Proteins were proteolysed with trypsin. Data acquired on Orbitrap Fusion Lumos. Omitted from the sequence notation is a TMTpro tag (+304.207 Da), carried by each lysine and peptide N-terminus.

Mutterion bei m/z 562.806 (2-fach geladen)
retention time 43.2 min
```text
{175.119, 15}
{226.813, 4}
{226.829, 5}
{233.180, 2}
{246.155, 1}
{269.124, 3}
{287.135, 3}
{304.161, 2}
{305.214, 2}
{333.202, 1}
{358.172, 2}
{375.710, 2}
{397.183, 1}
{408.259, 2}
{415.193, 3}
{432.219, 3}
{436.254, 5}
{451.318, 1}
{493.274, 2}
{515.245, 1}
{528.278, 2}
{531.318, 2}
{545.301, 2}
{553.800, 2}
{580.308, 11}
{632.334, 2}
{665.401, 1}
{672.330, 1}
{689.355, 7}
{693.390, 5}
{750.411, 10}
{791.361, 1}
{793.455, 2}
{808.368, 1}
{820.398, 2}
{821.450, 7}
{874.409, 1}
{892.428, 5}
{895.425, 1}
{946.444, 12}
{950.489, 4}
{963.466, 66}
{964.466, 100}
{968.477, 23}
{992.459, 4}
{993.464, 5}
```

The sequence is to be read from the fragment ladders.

Since the precursor at m/z 562.806 has charge 2+, its neutral mass is 1123.597 Da.

For the y series, read from the C-terminus and start from water plus a proton (19.018):
y1 175.119: +156.101 = R
y2 304.161: +129.042 = E
y(n) 432.219: +128.058 = a gap consistent with Q, or A + G
y(n) 545.301: +113.082 = L/I
y(n) 632.334: +87.033 = S
y(n) 689.355: +57.021 = G
MH+ minus the last y ion: 435.25 = M with the terminal +304.21

b fragments, read from the N-terminus, starting with one proton (1.007):
b1 436.254: +435.247 = M with the terminal +304.21
b2 493.274: +57.020 = G
b3 580.308: +87.034 = S
b4 693.390: +113.082 = L/I
b5 750.411: +57.021 = G
b6 821.450: +71.039 = A
b7 950.489: +129.039 = E
From the final b ion to the full peptide (MH+, water subtracted): 156.11 = R

The matching peptide is MGSIGAER; 1123.598 Da is its calculated mass. The steps do not tell L from I, so the letters chosen there are not shown by the ladders.

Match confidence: 99%
Identified fragments: 175.119 = y(1); 304.161 = y(2); 432.219 = y(4); 545.301 = y(5); 632.334 = y(6); 689.355 = y(7); 436.254 = b(1); 493.274 = b(2); 580.308 = b(3); 693.390 = b(4); 750.411 = b(5); 821.450 = b(6); 950.489 = b(7); 287.135 = y(2)-NH3; 358.172 = y(3)-NH3; 415.193 = y(4)-NH3; 528.278 = y(5)-NH3; 672.330 = y(7)-NH3; 408.259 = a(1); 793.455 = a(6); 553.800 = p-H2O^2; 305.214 = cleaved tag